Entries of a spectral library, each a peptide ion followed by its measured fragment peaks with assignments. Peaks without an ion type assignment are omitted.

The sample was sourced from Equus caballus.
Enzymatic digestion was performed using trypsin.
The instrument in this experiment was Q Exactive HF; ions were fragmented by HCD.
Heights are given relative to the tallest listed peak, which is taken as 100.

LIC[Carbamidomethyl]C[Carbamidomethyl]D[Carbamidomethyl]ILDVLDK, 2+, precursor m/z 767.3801
129.1022: 32 (y(1)-H2O);
130.0861: 12 (y(1)-NH3);
133.0429: 40 (immonium C(cam));
147.1124: 20 (y(1));
199.1804: 100 (a(2));
201.1232: 10 (int. LD-CO);
227.1753: 29 (b(2));
229.1183: 7 (int. LD);
262.1399: 38 (y(2));
286.1404: 10 (int. D[Carbamidomethyl]I);
321.0686: 22 (int. C[Carbamidomethyl]C[Carbamidomethyl]);
328.1874: 9 (int. LDV);
333.0853: 9 (int. C[Carbamidomethyl]D[Carbamidomethyl]);
375.2234: 30 (y(3));
387.2067: 13 (b(3));
446.1710: 11 (int. C[Carbamidomethyl]D[Carbamidomethyl]I);
474.2919: 30 (y(4));
493.1176: 35 (int. C[Carbamidomethyl]C[Carbamidomethyl]D[Carbamidomethyl]);
514.2501: 8 (int. D[Carbamidomethyl]ILD);
559.2548: 8 (int. C[Carbamidomethyl]D[Carbamidomethyl]IL);
589.3167: 34 (y(5));
606.2003: 23 (int. IC[Carbamidomethyl]C[Carbamidomethyl]D[Carbamidomethyl]);
645.2954: 9 (y(10)-H2O 2+);
654.3002: 19 (y(10) 2+);
702.4020: 44 (y(6));
815.4901: 16 (y(7));
987.5366: 35 (y(8));
1147.5651: 30 (y(9));
1307.5959: 38 (y(10))
P(correct): 0.90